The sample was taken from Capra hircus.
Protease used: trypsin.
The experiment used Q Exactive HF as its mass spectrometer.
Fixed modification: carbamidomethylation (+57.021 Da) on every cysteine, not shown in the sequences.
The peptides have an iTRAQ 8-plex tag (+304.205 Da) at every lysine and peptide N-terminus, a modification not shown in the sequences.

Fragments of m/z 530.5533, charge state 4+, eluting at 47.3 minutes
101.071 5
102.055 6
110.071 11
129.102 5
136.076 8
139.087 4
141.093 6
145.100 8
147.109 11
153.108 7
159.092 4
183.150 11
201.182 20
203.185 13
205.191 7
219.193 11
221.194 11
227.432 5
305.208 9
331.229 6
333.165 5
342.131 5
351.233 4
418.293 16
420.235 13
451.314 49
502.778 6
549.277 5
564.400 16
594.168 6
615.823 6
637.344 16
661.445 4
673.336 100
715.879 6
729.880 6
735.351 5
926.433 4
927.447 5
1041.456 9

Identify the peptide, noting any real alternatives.
DEWLRPEDLPIK
Est. probability: 99%

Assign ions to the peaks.
102.055 [E immonium], 159.092 [W immonium], 305.208 [tag ion], 331.229 [y3^2+], 420.235 [b1], 451.314 [y1], 502.778 [b5^2+], 549.277 [b2], 564.400 [y2], 615.823 [b7^2+], 661.445 [y3], 673.336 [b8^2+], 729.880 [b9^2+], 735.351 [b3]

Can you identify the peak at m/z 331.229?
The ion y3^2+ accounts for m/z 331.229: the last 3 residues (PIK), charge 2+.

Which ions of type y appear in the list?
y1, y2 and y3.

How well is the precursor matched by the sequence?
Calculated m/z: 530.5556; error: -4.4 ppm.

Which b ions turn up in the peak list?
b1, b2, b3, b5, b7, b8 and b9.